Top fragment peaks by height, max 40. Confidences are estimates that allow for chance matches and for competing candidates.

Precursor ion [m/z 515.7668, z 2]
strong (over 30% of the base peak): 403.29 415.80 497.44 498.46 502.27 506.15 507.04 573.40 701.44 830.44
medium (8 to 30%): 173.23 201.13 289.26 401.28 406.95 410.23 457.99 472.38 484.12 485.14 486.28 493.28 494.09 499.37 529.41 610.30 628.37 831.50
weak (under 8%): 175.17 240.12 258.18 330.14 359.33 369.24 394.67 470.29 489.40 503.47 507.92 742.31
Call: TVEQAVNNR (confidence 99%)
PTMs: none | Monoisotopic mass: 1029.5203 Da | Precursor error: -1.2 ppm | Explained intensity: 65% | Cleavages seen: 7 of 8 | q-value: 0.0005 | Measured neutral mass: 1029.519 Da | Order not fixed by the main ion series: T1-V2
Annotation:
* 830.44 = y7
* 507.04 = p-18(2+)
* 403.29 = y3
* 502.27 = y4
* 415.80 = y7(2+)
* 701.44 = y6
* 573.40 = y5
* 628.37 = b6
* 406.95 = y7-18(2+)
* 173.23 = a2
* 201.13 = b2
* 529.41 = b5
* 289.26 = y2
* 610.30 = b6-18
* 831.50 = y7 isotope
* 330.14 = b3
* 175.17 = y1
* 742.31 = b7
* 503.47 = y4 isotope

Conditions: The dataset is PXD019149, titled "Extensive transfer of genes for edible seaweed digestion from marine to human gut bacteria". The material is from Bacteroides thetaiotaomicron. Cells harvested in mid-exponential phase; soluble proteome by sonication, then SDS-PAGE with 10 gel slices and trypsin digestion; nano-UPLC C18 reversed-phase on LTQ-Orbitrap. The digestion used trypsin. Acquired on LTQ Orbitrap Classic with CID. Fragment masses are of low resolution, good to about 0.5 m/z.